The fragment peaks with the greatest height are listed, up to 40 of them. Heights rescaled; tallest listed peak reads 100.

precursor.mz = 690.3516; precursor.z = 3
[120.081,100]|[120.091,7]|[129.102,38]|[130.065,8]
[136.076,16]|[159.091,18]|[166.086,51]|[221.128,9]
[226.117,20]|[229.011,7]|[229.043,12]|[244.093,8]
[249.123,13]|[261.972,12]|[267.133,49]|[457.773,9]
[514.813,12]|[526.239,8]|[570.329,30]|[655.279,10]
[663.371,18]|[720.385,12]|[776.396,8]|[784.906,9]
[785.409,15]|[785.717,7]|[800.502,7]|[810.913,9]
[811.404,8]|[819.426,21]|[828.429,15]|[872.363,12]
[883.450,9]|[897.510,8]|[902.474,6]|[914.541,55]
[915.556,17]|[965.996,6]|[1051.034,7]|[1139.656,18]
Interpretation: KTIRSTLNPQWNESFTF, probability 99%
Calculated mass: 2068.0378 Da
Precursor mass error: -2.3 ppm
Matched intensity: 71%
Cleavages seen: 9 of 16
Taxon: Homo sapiens
Observed mass: 2068.033 Da
Residues the ladder does not order: K1-L7, P9-Q10
Peak identities:
166.086 → y1
267.133 → y2
800.502 → b7
914.541 → b8
457.773 → b8++
1139.656 → b10
570.329 → b10++
663.371 → b11++
720.385 → b12++
784.906 → b13++
828.429 → b14++
249.123 → y2-H2O
897.510 → b8-NH3
776.396 → b13-NH3++
819.426 → b14-H2O++
226.117 → int PQ
244.093 → int NE
526.239 → int NPQW
655.279 → int PQWNE
120.081 → imm F
159.091 → imm W
785.409 → b13++ iso1

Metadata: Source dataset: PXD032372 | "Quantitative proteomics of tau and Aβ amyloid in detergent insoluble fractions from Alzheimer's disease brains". Source organism: Homo sapiens. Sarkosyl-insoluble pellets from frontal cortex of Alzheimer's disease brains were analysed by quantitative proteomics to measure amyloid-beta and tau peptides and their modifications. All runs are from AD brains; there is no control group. Proteolysis: Lys-N. Instrument: Orbitrap Eclipse, HCD.